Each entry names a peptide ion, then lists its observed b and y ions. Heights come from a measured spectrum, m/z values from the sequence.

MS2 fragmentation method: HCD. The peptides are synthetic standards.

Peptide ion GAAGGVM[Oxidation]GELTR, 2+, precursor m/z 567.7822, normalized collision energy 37
MZ 129.0659 | rel 51 | annotation b2; MZ 175.1190 | rel 19 | annotation y1; MZ 200.1030 | rel 15 | annotation b3; MZ 257.1244 | rel 6 | annotation b4; MZ 276.1666 | rel 13 | annotation y2; MZ 314.1459 | rel 8 | annotation b5; MZ 361.6787 | rel 18 | annotation y6++; MZ 389.2507 | rel 25 | annotation y3; MZ 411.2129 | rel 8 | annotation y7++; MZ 413.2143 | rel 2 | annotation b6
MZ 439.7237 | rel 1 | annotation y8++; MZ 468.2344 | rel 3 | annotation y9++; MZ 503.7529 | rel 1 | annotation y10++; MZ 518.2933 | rel 10 | annotation y4; MZ 560.2497 | rel 1 | annotation b7; MZ 575.3148 | rel 100 | annotation y5; MZ 722.3502 | rel 81 | annotation y6; MZ 821.4186 | rel 8 | annotation y7; MZ 878.4400 | rel 15 | annotation y8; MZ 935.4615 | rel 23 | annotation y9
MZ 1006.4986 | rel 6 | annotation y10

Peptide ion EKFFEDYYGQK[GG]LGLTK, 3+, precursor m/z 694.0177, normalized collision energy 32
MZ 147.1128 | rel 26 | annotation y1; MZ 248.1605 | rel 45 | annotation y2; MZ 258.1448 | rel 12 | annotation b2; MZ 361.2445 | rel 12 | annotation y3; MZ 405.2133 | rel 25 | annotation b3; MZ 418.2660 | rel 68 | annotation y4; MZ 451.2769 | rel 4 | annotation y7++; MZ 479.7876 | rel 14 | annotation y8++; MZ 531.3501 | rel 64 | annotation y5; MZ 552.2817 | rel 6 | annotation b4
MZ 561.3193 | rel 16 | annotation y9++; MZ 642.8510 | rel 5 | annotation y10++; MZ 681.3243 | rel 6 | annotation b5; MZ 700.3644 | rel 3 | annotation y11++; MZ 764.8857 | rel 3 | annotation y12++; MZ 773.4880 | rel 50 | annotation y6; MZ 796.3512 | rel 22 | annotation b6; MZ 838.4199 | rel 5 | annotation y13++; MZ 901.5466 | rel 21 | annotation y7; MZ 911.9542 | rel 7 | annotation y14++
MZ 958.5680 | rel 100 | annotation y8; MZ 959.4146 | rel 17 | annotation b7; MZ 1121.6313 | rel 35 | annotation y9; MZ 1179.4993 | rel 3 | annotation b9; MZ 1284.6947 | rel 5 | annotation y10; MZ 1307.5579 | rel 6 | annotation b10; MZ 1399.7216 | rel 7 | annotation y11; MZ 1528.7642 | rel 4 | annotation y12

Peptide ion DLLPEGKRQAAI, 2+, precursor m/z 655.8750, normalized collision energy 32
MZ 132.1019 | rel 2 | annotation y1; MZ 203.1390 | rel 1 | annotation y2; MZ 229.1183 | rel 52 | annotation b2; MZ 342.2024 | rel 7 | annotation b3; MZ 372.2298 | rel 2 | annotation y7++; MZ 436.7511 | rel 2 | annotation y8++; MZ 485.2774 | rel 100 | annotation y9++; MZ 541.8195 | rel 18 | annotation y10++; MZ 558.3358 | rel 3 | annotation y5; MZ 590.3276 | rel 1 | annotation b11++
MZ 598.3615 | rel 3 | annotation y11++; MZ 686.4308 | rel 1 | annotation y6; MZ 743.4523 | rel 10 | annotation y7; MZ 872.4948 | rel 5 | annotation y8; MZ 969.5476 | rel 59 | annotation y9; MZ 1082.6317 | rel 2 | annotation y10

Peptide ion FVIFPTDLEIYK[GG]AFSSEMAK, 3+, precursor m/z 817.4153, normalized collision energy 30
MZ 147.1128 | rel 7 | annotation y1; MZ 218.1499 | rel 6 | annotation y2; MZ 247.1441 | rel 87 | annotation b2; MZ 349.1904 | rel 6 | annotation y3; MZ 360.2282 | rel 34 | annotation b3; MZ 565.2650 | rel 8 | annotation y5; MZ 638.3055 | rel 6 | annotation y10++; MZ 652.2971 | rel 17 | annotation y6; MZ 799.3655 | rel 17 | annotation y7; MZ 870.4026 | rel 29 | annotation y8
MZ 873.4244 | rel 4 | annotation y14++; MZ 923.9482 | rel 4 | annotation y15++; MZ 972.4746 | rel 100 | annotation y16++; MZ 1046.0088 | rel 50 | annotation y17++; MZ 1062.5507 | rel 4 | annotation b9; MZ 1102.5508 | rel 14 | annotation y18++; MZ 1112.5405 | rel 17 | annotation y9; MZ 1275.6038 | rel 20 | annotation y10; MZ 1388.6879 | rel 10 | annotation y11

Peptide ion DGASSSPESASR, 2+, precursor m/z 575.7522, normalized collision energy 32
MZ 173.0557 | rel 46 | annotation b2; MZ 175.1190 | rel 4 | annotation y1; MZ 244.0928 | rel 42 | annotation b3; MZ 262.1510 | rel 2 | annotation y2; MZ 323.6614 | rel 18 | annotation y6++; MZ 331.1248 | rel 10 | annotation b4; MZ 333.1881 | rel 3 | annotation y3; MZ 367.1774 | rel 6 | annotation y7++; MZ 410.6934 | rel 1 | annotation y8++; MZ 420.2201 | rel 14 | annotation y4
MZ 505.1889 | rel 2 | annotation b6; MZ 549.2627 | rel 7 | annotation y5; MZ 646.3155 | rel 100 | annotation y6; MZ 733.3475 | rel 44 | annotation y7; MZ 820.3795 | rel 57 | annotation y8; MZ 907.4116 | rel 59 | annotation y9; MZ 978.4487 | rel 4 | annotation y10

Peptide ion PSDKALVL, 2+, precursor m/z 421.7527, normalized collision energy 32
MZ 132.1019 | rel 90 | annotation y1; MZ 185.0921 | rel 22 | annotation b2; MZ 231.1703 | rel 44 | annotation y2; MZ 250.1292 | rel 6 | annotation b5++; MZ 300.1190 | rel 27 | annotation b3; MZ 306.6712 | rel 35 | annotation b6++; MZ 356.2054 | rel 12 | annotation b7++; MZ 428.2140 | rel 55 | annotation b4; MZ 499.2511 | rel 76 | annotation b5; MZ 612.3351 | rel 100 | annotation b6
MZ 658.4134 | rel 6 | annotation y6; MZ 711.4036 | rel 36 | annotation b7; MZ 745.4454 | rel 24 | annotation y7

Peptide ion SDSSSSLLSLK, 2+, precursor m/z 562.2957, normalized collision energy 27
MZ 147.1128 | rel 8 | annotation y1; MZ 203.0663 | rel 75 | annotation b2; MZ 260.1969 | rel 6 | annotation y2; MZ 290.0983 | rel 19 | annotation b3; MZ 347.2289 | rel 29 | annotation y3; MZ 377.1303 | rel 4 | annotation b4; MZ 460.3130 | rel 15 | annotation y4; MZ 461.2662 | rel 6 | annotation y9++; MZ 464.1623 | rel 2 | annotation b5; MZ 518.7797 | rel 1 | annotation y10++
MZ 551.1943 | rel 1 | annotation b6; MZ 573.3970 | rel 10 | annotation y5; MZ 660.4291 | rel 34 | annotation y6; MZ 664.2784 | rel 2 | annotation b7; MZ 747.4611 | rel 83 | annotation y7; MZ 777.3625 | rel 2 | annotation b8; MZ 834.4931 | rel 48 | annotation y8; MZ 921.5251 | rel 100 | annotation y9; MZ 1036.5521 | rel 6 | annotation y10

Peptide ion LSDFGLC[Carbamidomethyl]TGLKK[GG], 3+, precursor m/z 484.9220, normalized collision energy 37
MZ 131.0815 | rel 3 | annotation y1++; MZ 201.1234 | rel 36 | annotation b2; MZ 251.6710 | rel 3 | annotation y3++; MZ 261.1557 | rel 56 | annotation y1; MZ 316.1503 | rel 24 | annotation b3; MZ 389.2507 | rel 100 | annotation y2; MZ 410.7209 | rel 6 | annotation y6++; MZ 463.2187 | rel 1 | annotation b4; MZ 467.2629 | rel 5 | annotation y7++; MZ 502.3347 | rel 54 | annotation y3
MZ 520.2402 | rel 27 | annotation b5; MZ 559.3562 | rel 54 | annotation y4; MZ 633.3243 | rel 4 | annotation b6; MZ 660.4039 | rel 62 | annotation y5; MZ 820.4346 | rel 52 | annotation y6; MZ 933.5186 | rel 24 | annotation y7; MZ 990.5401 | rel 18 | annotation y8; MZ 1137.6085 | rel 1 | annotation y9

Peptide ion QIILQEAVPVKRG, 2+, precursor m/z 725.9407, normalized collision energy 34
MZ 232.1404 | rel 6 | annotation y2; MZ 242.1499 | rel 100 | annotation b2; MZ 355.2340 | rel 49 | annotation b3; MZ 360.2354 | rel 6 | annotation y3; MZ 459.3038 | rel 3 | annotation y4; MZ 468.3181 | rel 10 | annotation b4; MZ 492.2853 | rel 6 | annotation y9++; MZ 548.8273 | rel 11 | annotation y10++; MZ 556.3566 | rel 86 | annotation y5; MZ 596.3766 | rel 4 | annotation b5
MZ 605.3693 | rel 9 | annotation y11++; MZ 655.4250 | rel 24 | annotation y6; MZ 661.9114 | rel 2 | annotation y12++; MZ 725.4192 | rel 11 | annotation b6; MZ 726.4621 | rel 64 | annotation y7; MZ 796.4564 | rel 3 | annotation b7; MZ 855.5047 | rel 70 | annotation y8; MZ 983.5632 | rel 91 | annotation y9; MZ 1096.6473 | rel 77 | annotation y10; MZ 1209.7313 | rel 13 | annotation y11

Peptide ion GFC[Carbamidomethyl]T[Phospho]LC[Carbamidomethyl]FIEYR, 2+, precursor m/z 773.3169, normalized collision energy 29
MZ 175.1190 | rel 9 | annotation y1; MZ 205.0972 | rel 10 | annotation b2; MZ 338.1823 | rel 20 | annotation y2; MZ 365.1278 | rel 9 | annotation b3; MZ 467.2249 | rel 29 | annotation y3; MZ 580.3090 | rel 20 | annotation y4; MZ 671.2720 | rel 3 | annotation y9++; MZ 727.3774 | rel 38 | annotation y5; MZ 887.4080 | rel 100 | annotation y6; MZ 1000.4921 | rel 18 | annotation y7
MZ 1181.5061 | rel 4 | annotation y8

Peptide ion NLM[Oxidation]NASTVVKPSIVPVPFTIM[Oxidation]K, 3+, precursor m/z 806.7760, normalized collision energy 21
MZ 228.1343 | rel 18 | annotation b2; MZ 294.1482 | rel 2 | annotation y2; MZ 375.1697 | rel 12 | annotation b3; MZ 376.7042 | rel 9 | annotation y6++; MZ 474.7648 | rel 44 | annotation y8++; MZ 489.2126 | rel 6 | annotation b4; MZ 508.2799 | rel 1 | annotation y4; MZ 524.2990 | rel 11 | annotation y9++; MZ 560.2497 | rel 26 | annotation b5; MZ 629.8267 | rel 2 | annotation b12++
MZ 647.2817 | rel 5 | annotation b6; MZ 672.8834 | rel 21 | annotation y12++; MZ 686.3687 | rel 15 | annotation b13++; MZ 735.9029 | rel 39 | annotation b14++; MZ 736.9309 | rel 29 | annotation y13++; MZ 748.3294 | rel 2 | annotation b7; MZ 752.4011 | rel 34 | annotation y6; MZ 784.4293 | rel 2 | annotation b15++; MZ 786.4651 | rel 14 | annotation y14++; MZ 833.9634 | rel 6 | annotation b16++
MZ 835.9993 | rel 8 | annotation y15++; MZ 847.3978 | rel 8 | annotation b8; MZ 851.4695 | rel 2 | annotation y7; MZ 886.5231 | rel 12 | annotation y16++; MZ 930.0392 | rel 40 | annotation y17++; MZ 946.4662 | rel 19 | annotation b9; MZ 948.5223 | rel 100 | annotation y8; MZ 965.5577 | rel 12 | annotation y18++; MZ 1022.5792 | rel 27 | annotation y19++; MZ 1047.5907 | rel 9 | annotation y9
MZ 1074.5612 | rel 4 | annotation b10; MZ 1096.0969 | rel 34 | annotation y20++; MZ 1344.7595 | rel 9 | annotation y12; MZ 1371.7301 | rel 2 | annotation b13; MZ 1470.7985 | rel 10 | annotation b14

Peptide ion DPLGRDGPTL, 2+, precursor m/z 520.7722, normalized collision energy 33
MZ 132.1019 | rel 17 | annotation y1; MZ 213.0870 | rel 39 | annotation b2; MZ 233.1496 | rel 2 | annotation y2; MZ 326.1711 | rel 13 | annotation b3; MZ 330.2024 | rel 5 | annotation y3; MZ 356.1747 | rel 5 | annotation b7++; MZ 383.1925 | rel 2 | annotation b4; MZ 387.2238 | rel 1 | annotation y4; MZ 404.7010 | rel 9 | annotation b8++; MZ 414.7323 | rel 3 | annotation y8++
MZ 455.2249 | rel 8 | annotation b9++; MZ 463.2587 | rel 33 | annotation y9++; MZ 539.2936 | rel 6 | annotation b5; MZ 654.3206 | rel 3 | annotation b6; MZ 658.3519 | rel 5 | annotation y6; MZ 711.3420 | rel 18 | annotation b7; MZ 715.3734 | rel 100 | annotation y7; MZ 828.4574 | rel 48 | annotation y8; MZ 909.4424 | rel 7 | annotation b9; MZ 925.5101 | rel 1 | annotation y9

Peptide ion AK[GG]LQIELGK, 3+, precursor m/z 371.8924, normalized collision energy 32
MZ 147.1128 | rel 30 | annotation y1; MZ 159.1128 | rel 1 | annotation y3++; MZ 204.1343 | rel 100 | annotation y2; MZ 280.1761 | rel 1 | annotation y5++; MZ 314.1823 | rel 32 | annotation b2; MZ 317.2183 | rel 72 | annotation y3; MZ 427.2664 | rel 21 | annotation b3; MZ 446.2609 | rel 41 | annotation y4; MZ 484.2822 | rel 8 | annotation b8++; MZ 555.3250 | rel 12 | annotation b4
MZ 559.3450 | rel 32 | annotation y5; MZ 668.4090 | rel 2 | annotation b5; MZ 687.4036 | rel 7 | annotation y6; MZ 800.4876 | rel 7 | annotation y7

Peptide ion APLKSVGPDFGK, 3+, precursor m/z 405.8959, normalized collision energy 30
MZ 147.1128 | rel 46 | annotation y1; MZ 169.0972 | rel 92 | annotation b2; MZ 204.1343 | rel 4 | annotation y2; MZ 282.1812 | rel 39 | annotation b3; MZ 351.2027 | rel 30 | annotation y3; MZ 467.7533 | rel 73 | annotation y9++; MZ 497.3082 | rel 11 | annotation b5; MZ 524.2953 | rel 43 | annotation y10++; MZ 563.2824 | rel 9 | annotation y5; MZ 572.8217 | rel 19 | annotation y11++
MZ 620.3038 | rel 11 | annotation y6; MZ 806.4043 | rel 7 | annotation y8; MZ 934.4993 | rel 100 | annotation y9; MZ 1047.5834 | rel 15 | annotation y10